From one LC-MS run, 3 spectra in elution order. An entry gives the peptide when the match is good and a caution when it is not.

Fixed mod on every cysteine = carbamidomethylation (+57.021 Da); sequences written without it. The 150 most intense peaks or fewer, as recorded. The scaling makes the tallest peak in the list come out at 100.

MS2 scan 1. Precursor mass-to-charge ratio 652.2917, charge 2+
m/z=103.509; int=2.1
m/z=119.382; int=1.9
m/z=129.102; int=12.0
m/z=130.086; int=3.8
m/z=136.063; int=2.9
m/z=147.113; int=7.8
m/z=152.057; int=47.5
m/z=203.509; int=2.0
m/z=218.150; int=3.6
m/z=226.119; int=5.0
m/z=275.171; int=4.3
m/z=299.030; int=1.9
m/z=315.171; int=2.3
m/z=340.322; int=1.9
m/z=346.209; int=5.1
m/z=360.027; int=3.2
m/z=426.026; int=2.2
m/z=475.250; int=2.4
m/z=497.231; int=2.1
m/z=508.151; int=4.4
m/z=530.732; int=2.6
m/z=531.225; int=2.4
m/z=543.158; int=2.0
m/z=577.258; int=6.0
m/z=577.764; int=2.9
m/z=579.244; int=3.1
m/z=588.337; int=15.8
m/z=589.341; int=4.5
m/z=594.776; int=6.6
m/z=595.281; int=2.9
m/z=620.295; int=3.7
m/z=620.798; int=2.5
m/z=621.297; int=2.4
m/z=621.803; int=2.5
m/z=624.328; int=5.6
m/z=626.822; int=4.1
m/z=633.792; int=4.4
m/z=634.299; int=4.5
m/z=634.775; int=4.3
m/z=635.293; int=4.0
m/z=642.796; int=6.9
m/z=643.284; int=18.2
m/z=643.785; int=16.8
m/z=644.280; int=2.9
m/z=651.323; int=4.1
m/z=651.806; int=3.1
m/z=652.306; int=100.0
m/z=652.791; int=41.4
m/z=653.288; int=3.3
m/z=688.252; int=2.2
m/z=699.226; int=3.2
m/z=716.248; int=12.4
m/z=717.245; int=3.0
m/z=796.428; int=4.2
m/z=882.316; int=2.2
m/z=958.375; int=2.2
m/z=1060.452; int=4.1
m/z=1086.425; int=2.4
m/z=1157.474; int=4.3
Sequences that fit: no peptide assigned
Precursor neutral mass: 1302.569 Da

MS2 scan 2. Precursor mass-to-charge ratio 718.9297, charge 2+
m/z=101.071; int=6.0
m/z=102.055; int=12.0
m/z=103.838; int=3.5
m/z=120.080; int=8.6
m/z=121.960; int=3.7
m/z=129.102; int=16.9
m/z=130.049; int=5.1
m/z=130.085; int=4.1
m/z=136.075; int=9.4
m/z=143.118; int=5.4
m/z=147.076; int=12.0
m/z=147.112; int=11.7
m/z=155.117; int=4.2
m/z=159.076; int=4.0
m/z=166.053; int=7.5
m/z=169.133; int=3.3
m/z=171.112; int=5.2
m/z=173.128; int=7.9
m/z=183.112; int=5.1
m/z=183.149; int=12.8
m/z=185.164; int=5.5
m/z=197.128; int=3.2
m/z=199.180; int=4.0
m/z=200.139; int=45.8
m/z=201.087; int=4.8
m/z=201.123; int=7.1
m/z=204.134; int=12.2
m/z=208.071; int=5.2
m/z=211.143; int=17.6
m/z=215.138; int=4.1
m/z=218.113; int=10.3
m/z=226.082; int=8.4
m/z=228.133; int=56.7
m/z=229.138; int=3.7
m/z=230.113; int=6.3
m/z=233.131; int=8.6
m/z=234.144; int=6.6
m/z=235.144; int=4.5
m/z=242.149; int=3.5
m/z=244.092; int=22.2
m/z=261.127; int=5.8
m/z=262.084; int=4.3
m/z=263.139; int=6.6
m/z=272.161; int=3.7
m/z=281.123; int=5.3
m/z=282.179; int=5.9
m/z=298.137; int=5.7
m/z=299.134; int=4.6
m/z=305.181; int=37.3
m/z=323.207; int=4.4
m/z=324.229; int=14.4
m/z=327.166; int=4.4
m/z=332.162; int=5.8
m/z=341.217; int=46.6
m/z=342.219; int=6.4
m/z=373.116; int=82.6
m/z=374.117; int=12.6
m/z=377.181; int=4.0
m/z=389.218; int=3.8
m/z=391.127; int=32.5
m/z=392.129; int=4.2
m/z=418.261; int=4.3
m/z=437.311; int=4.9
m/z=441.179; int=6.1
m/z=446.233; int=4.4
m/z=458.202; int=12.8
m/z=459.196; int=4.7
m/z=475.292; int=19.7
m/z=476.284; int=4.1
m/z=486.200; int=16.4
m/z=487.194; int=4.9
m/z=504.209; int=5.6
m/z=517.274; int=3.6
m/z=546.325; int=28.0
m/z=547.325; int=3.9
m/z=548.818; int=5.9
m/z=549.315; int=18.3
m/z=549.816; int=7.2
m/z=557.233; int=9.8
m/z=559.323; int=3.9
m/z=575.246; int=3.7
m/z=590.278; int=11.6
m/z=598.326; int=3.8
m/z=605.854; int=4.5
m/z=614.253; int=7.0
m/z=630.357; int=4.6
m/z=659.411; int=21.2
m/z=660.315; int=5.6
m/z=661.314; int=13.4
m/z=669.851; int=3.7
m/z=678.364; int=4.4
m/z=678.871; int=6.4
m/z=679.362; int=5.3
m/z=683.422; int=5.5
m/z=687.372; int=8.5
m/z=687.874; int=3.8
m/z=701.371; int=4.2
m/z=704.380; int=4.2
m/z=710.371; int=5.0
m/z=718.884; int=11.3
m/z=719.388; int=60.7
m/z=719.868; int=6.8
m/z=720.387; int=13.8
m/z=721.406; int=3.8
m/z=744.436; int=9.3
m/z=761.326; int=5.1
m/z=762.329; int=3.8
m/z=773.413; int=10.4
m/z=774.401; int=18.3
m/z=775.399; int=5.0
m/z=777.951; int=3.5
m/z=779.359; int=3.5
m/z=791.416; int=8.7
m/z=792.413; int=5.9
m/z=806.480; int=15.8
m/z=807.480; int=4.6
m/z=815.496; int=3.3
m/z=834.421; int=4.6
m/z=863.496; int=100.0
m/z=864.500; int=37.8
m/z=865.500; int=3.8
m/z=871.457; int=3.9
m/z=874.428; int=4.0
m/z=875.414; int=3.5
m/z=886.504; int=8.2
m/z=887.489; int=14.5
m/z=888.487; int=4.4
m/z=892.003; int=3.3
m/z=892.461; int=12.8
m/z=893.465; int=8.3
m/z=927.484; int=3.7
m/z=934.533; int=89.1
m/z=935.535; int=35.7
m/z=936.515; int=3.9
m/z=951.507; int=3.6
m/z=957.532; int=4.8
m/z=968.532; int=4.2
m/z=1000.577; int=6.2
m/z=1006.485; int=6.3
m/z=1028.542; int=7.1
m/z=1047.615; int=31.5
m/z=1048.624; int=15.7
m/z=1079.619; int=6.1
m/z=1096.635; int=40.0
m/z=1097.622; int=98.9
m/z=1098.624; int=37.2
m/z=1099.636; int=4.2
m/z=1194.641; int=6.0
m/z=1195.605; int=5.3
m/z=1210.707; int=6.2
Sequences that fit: unassigned
Precursor neutral mass: 1435.845 Da
Some peaks fit a peptide that may have been co-isolated: ENM[Oxidation]LAGFIAGITGK [z=2] - 147.112 = y1, 204.134 = y2, 244.092 = b2, 305.181 = y3, 391.127 = b3, 504.209 = b4, 546.325 = y6, 575.246 = b5, 659.411 = y7, 806.480 = y8, 863.496 = y9, 934.533 = y10, 1047.615 = y11

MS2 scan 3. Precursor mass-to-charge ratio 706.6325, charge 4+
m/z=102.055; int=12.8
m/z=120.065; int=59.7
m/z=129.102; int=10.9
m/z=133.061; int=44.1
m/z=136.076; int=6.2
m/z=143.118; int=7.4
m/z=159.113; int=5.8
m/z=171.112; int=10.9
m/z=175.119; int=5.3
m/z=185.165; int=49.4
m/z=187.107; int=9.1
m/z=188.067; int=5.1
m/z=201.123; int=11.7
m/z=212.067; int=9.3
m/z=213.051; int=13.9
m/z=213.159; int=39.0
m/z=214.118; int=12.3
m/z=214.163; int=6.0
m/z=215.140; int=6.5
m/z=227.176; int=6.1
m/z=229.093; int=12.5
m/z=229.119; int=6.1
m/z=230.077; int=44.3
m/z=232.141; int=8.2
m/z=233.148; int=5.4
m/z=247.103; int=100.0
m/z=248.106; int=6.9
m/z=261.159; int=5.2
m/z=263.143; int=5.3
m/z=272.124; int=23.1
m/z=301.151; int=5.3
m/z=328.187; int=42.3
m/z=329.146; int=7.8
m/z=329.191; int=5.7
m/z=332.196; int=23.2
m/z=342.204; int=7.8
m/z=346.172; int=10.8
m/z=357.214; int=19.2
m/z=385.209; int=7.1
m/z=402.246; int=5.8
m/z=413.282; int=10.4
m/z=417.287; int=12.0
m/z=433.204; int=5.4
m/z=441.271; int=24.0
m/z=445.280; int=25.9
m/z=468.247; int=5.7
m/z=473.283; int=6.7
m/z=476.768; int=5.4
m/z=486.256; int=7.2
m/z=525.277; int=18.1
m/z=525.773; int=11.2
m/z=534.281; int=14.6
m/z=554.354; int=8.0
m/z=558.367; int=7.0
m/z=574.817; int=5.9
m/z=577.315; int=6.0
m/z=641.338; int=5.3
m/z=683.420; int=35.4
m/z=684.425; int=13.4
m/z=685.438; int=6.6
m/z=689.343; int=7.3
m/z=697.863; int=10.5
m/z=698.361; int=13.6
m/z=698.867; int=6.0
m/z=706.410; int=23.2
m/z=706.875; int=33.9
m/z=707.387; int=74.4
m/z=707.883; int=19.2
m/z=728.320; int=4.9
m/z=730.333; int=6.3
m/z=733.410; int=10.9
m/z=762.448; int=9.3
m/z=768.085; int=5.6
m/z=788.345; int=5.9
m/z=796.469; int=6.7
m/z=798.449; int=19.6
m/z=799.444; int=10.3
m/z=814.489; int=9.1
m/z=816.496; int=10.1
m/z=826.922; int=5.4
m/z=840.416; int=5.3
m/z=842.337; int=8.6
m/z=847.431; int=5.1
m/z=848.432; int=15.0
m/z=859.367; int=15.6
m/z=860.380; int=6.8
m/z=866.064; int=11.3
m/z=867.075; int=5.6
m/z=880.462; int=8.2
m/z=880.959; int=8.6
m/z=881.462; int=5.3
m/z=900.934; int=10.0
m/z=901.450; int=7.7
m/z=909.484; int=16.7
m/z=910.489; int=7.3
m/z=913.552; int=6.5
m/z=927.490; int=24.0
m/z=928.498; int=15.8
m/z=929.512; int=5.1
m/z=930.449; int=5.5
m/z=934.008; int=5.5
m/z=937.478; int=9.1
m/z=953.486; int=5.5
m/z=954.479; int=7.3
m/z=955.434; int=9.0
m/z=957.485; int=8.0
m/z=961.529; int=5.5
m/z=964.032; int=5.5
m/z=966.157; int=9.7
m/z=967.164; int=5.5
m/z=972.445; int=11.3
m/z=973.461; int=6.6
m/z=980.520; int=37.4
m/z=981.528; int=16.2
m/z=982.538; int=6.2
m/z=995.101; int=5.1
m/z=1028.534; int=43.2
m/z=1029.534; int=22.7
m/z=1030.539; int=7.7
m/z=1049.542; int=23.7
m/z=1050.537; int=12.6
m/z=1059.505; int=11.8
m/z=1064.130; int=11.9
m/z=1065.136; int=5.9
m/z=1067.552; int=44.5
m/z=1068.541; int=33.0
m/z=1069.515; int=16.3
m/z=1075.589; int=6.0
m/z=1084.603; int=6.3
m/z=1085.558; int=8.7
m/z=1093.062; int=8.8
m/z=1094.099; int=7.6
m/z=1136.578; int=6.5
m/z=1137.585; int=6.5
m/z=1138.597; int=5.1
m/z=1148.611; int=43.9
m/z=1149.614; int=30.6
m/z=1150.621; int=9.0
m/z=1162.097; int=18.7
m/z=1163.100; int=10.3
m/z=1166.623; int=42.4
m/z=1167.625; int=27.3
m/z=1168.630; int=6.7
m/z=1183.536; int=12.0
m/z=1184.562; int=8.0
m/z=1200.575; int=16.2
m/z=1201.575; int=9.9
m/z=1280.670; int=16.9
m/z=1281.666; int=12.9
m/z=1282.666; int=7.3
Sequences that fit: unknown
Precursor neutral mass: 2822.501 Da
Some peaks fit a peptide that may have been co-isolated: VLDLIAHM[Oxidation]ASVNN [z=2] - 133.061 = y1, 213.159 = b2, 247.103 = y2, 328.187 = b3, 346.172 = y3, 433.204 = y4, 441.271 = b4, 554.354 = b5, 762.448 = b7, 859.367 = y8, 909.484 = b8, 980.520 = b9, 1067.552 = b10, 1166.623 = b11, 1200.575 = y11, 1280.670 = b12

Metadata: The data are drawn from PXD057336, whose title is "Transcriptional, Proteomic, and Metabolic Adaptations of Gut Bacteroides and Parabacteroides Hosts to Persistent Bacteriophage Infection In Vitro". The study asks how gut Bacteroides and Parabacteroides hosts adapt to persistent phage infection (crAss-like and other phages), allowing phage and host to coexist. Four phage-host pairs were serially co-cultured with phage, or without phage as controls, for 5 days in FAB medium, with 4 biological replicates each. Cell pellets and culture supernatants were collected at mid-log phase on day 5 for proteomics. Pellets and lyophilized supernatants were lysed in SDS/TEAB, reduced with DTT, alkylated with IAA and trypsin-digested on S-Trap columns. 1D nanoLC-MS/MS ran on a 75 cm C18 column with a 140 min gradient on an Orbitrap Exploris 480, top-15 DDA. The peptides result from digestion with trypsin. The peptide ions were fragmented by HCD; the mass spectrometer was Orbitrap Exploris 480.